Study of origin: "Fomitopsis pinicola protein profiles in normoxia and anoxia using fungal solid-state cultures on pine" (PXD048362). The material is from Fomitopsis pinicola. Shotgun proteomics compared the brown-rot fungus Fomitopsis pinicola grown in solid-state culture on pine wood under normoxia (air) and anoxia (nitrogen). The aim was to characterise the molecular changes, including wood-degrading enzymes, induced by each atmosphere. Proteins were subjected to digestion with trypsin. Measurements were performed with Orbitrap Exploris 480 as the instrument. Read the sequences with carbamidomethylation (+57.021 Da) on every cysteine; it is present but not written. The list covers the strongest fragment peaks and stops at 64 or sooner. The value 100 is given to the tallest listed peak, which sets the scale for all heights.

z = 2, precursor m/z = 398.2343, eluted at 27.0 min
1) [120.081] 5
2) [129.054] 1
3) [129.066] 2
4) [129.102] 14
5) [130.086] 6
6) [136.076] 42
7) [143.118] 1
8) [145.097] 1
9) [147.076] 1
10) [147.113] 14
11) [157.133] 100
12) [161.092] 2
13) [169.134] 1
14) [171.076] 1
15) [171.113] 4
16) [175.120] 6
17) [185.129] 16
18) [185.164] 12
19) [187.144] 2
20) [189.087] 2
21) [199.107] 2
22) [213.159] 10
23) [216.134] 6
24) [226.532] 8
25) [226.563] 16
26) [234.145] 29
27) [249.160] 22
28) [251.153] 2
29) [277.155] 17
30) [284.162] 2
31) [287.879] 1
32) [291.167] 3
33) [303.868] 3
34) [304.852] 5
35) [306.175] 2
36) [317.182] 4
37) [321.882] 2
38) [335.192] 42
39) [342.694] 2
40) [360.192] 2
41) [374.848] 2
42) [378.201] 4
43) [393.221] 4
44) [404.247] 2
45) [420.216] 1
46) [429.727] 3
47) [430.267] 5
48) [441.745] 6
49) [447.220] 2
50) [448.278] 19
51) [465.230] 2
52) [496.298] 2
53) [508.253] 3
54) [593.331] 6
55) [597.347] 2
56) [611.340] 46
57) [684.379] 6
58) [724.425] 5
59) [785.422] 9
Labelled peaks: 129.102 (y1-H2O) | 130.086 (y1-NH3) | 136.076 (imm. Y) | 147.113 (y1) | 157.133 (a2) | 161.092 (internal TS-CO) | 171.076 (internal TS-H2O) | 185.129 (b2) | 189.087 (internal TS) | 216.134 (y2-H2O) | 234.145 (y2) | 249.160 (internal LY-CO) | 277.155 (internal LY) | 306.175 (y5++) | 317.182 (y3-H2O) | 335.192 (y3) | 360.192 (internal YLT-H2O) | 378.201 (internal YLT) | 430.267 (y4-H2O) | 448.278 (y4) | 593.331 (y5-H2O) | 611.340 (y5) | 724.425 (y6)
Best match: ALYLTSK
Match confidence: 0.99
Molecular formula: C37H62N8O11
Calculated mass: 794.4538 Da
Error: +0.3 ppm
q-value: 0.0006
From protein: GroES-like protein (DAEQUDRAFT_729357, A0A165NSC7)
Order not shown by the fragments: none
Probably mixed in: VLVPTSTHIAR/3 at m/z 398.57, with 175.120 (y1) | 213.159 (b2) | 496.298 (y4) | 597.347 (y5) | 684.379 (y6) | 785.422 (y7)